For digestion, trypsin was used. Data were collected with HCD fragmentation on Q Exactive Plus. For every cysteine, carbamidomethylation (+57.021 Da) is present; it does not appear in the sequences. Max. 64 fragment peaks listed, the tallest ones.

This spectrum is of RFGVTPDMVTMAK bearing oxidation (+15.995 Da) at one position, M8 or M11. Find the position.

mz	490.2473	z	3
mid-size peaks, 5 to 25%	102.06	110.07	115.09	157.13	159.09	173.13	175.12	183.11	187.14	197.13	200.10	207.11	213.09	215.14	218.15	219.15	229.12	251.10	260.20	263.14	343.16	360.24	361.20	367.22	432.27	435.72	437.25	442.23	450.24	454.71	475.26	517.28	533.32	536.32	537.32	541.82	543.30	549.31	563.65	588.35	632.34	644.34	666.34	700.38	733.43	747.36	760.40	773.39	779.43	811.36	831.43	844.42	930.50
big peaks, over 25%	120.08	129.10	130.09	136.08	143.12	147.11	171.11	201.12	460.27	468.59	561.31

Agreement with y4 at 450.24 and y5 at 549.31 is found for M8 but not for M11. The modified residue is M8: RFGVTPDM[Oxidation]VTMAK.

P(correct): 0.99
Explained peaks: 120.08 [imm F], 129.10 [y1-H2O], 130.09 [y1-NH3], 147.11 [y1], 201.12 [y2-NH3], 218.15 [y2], 361.20 [b3], 432.27 [a4], 450.24 [y4], 454.71 [y8^2+], 460.27 [b4], 533.32 [a5], 543.30 [b5-H2O], 549.31 [y5], 561.31 [b5], 632.34 [y6-CH4SO], 773.39 [b7], 811.36 [y7], 844.42 [y8-CH4SO]